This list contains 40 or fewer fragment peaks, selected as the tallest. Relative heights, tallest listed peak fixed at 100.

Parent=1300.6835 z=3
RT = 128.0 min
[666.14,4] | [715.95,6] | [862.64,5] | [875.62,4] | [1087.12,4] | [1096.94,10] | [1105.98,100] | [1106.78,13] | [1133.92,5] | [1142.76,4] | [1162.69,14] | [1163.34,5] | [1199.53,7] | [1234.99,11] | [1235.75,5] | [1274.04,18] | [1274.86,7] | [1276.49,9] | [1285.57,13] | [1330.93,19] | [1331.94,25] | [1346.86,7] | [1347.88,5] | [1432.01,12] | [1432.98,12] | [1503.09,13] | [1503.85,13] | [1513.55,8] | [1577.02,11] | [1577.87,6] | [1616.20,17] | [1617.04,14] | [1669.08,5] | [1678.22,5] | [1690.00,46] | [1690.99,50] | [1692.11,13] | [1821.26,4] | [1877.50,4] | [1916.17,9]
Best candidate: NHPNVTVINEEVTEIPEGPTIIATGPLTSESLSAQLK via the M+1 peak
Est. probability: 0.30
Competing matches: NHPNVTVINEEVTEIPEGPTIIATGPLTSESLSAQ[+0.9840]LK (0.05); NHPN[+0.9840]VTVINEEVTEIPEGPTIIATGPLTSESLSAQLK (0.05); NHPNVTVIN[+0.9840]EEVTEIPEGPTIIATGPLTSESLSAQLK (0.05)
Annotated peaks (first sequence): 666.14 (y13 2+), 1096.94 (y22-H2O 2+), 1105.98 (y22 2+), 1133.92 (b21-H2O 2+), 1142.76 (b21 2+), 1199.53 (b22 2+), 1234.99 (b23 2+), 1274.04 (y12), 1274.86 (y12 13C), 1276.49 (b24-H2O 2+), 1285.57 (b24 2+), 1330.93 (y13), 1346.86 (b12), 1347.88 (b12 13C), 1432.01 (y14), 1432.98 (y14 13C), 1503.09 (y15), 1577.02 (b14), 1577.87 (b14 13C), 1616.20 (y16), 1617.04 (y16 13C), 1690.00 (b15), 1690.99 (b15 13C), 1916.17 (b17)

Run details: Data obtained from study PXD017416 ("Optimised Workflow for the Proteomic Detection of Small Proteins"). Source organism: Bacillus subtilis subsp. subtilis str. 168. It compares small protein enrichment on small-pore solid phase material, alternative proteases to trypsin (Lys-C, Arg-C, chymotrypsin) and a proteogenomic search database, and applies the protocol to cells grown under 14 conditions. Sample conditions: strain: 168 trp+; material: cells; extract: trypsin digest; method: LTQ Orbitrap Elite, CID. Digested with trypsin. Fragmented using CID. MS2 resolution: low (0.5 m/z tolerance).